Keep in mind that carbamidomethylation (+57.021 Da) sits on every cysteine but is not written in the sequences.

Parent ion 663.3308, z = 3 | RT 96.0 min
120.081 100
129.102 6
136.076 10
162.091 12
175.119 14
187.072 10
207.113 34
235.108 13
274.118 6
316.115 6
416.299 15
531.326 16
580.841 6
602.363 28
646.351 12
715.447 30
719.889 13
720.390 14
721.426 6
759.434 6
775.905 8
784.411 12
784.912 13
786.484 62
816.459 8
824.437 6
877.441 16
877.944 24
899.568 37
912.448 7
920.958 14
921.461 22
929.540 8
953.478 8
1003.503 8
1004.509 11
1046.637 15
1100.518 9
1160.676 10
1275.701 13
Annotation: 120.081 (imm. F); 136.076 (imm. Y); 175.119 (y1); 187.072 (internal-GE); 207.113 (a2); 235.108 (b2); 274.118 (b3-H2O); 316.115 (internal-GEE); 416.299 (y3); 531.326 (y4); 580.841 (y10++); 602.363 (y5); 715.447 (y6); 719.889 (y12++); 720.390 (y12++ isotope); 784.411 (y13++); 784.912 (y13++ isotope); 786.484 (y7); 877.441 (y15++); 877.944 (y15++ isotope); 899.568 (y8); 912.448 (y16-NH3++); 920.958 (y16++); 921.461 (y16++ isotope); 1046.637 (y9); 1160.676 (y10); 1275.701 (y11)
Sequence: FSGEEYDNFLALADKLR
Estimated confidence: 0.99
Mods: none | Backbone bonds with an ion: 14 of 16 | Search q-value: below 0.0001 | Protein match: Protein disulfide-isomerase (KIW84_052612, A0A9D4WP68) | Residues: 172-188 | Precursor neutral mass: 1986.971 Da | Residues whose order the peaks leave open: G3-E4, K15-L16

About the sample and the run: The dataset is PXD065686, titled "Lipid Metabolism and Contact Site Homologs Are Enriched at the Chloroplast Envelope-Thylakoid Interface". Taxonomy: Lathyrus oleraceus. The sample: material: chloroplast membrane fraction; extract: sucrose gradient membrane fraction, in-gel tryptic digest. Protease for the digest: trypsin. Instrument: Orbitrap Eclipse.